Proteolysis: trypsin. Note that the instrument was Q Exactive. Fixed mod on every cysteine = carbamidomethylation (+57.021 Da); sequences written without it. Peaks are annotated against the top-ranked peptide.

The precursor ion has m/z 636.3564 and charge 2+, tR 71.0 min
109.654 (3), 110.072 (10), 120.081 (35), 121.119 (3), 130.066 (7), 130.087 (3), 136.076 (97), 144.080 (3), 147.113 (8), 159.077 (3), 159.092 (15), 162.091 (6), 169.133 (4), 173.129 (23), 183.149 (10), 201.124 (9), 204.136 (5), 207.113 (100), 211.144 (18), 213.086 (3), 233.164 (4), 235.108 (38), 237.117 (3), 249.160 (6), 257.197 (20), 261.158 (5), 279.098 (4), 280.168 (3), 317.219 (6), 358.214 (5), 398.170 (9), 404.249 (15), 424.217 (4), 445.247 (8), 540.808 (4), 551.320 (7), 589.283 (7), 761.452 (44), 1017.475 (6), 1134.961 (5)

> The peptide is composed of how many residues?
Residues: 11.

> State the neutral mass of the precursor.
The calculation (m/z − 1.00728) × 2 returns 1270.698 Da.

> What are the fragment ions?
147.113 [y1]; 204.136 [y2]; 317.219 [y3]; 404.249 [y4]; 551.320 [y5]; 761.452 [y7]; 235.108 [b2]; 398.170 [b3]; 130.087 [y1-NH3]; 207.113 [a2]; 173.129 [internal SL-CO]; 183.149 [internal LP-CO]; 201.124 [internal SL]; 211.144 [internal LP]; 233.164 [internal LF-CO]; 261.158 [internal LF]; 358.214 [internal PLF]; 445.247 [internal PLFS]; 120.081 [F immonium]; 136.076 [Y immonium]

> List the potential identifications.
SFYLPLFSLGK
Posterior probability: 99%

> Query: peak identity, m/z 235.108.
The signal at m/z 235.108 corresponds to b2, namely the first 2 residues (SF), charge 1+.

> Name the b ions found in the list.
b2 and b3.

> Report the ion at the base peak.
Peak at m/z 207.113, assigned a2: the first 2 residues (SF), charge 1+, minus CO.

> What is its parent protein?
Polysaccharide deacetylase (TPE_0306, S5ZJS2, Treponema pedis), residues 243 to 253.